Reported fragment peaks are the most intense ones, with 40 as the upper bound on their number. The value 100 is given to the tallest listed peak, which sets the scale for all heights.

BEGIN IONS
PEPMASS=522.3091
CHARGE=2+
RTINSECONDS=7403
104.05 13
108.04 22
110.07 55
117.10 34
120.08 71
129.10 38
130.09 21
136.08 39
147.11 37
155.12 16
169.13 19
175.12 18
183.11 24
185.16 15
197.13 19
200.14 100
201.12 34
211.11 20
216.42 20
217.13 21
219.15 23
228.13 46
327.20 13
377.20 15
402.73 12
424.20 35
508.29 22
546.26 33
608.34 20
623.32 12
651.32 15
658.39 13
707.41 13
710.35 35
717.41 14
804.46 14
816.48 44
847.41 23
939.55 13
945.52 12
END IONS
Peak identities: y1-H2O 129.10, y1-NH3 130.09, y1 147.11, a2 200.14, b2-NH3 211.11, b2 228.13, b3 327.20, y3 377.20, y6 717.41, y7 816.48
Suggested sequence: NIVNLLTEK [99%]
Modified residues: none
Calculated monoisotopic mass: 1042.6023 Da
Mass error: +1.3 ppm
Backbone bonds with an ion: 4 of 8
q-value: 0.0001
Source protein: ATP-binding cassette sub-family B member 6 (ABCB6, Q9NP58)
Protein positions: 288-296
Neutral mass: 1042.604 Da
Residues the ladder does not order: N1-I2, N4-L6, T7-E8
Further peaks fit a co-eluting peptide: GGQTHLGLPVFNTVK (3+, m/z 523.29): y5 608.34, b7 651.32, y6 707.41, y7 804.46

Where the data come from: Derived from Homo sapiens. The sample: material: brain tissue; clinical group: idiopathic Parkinson's disease. Protein digestion was performed with trypsin. Acquisition: HCD on Q Exactive HF.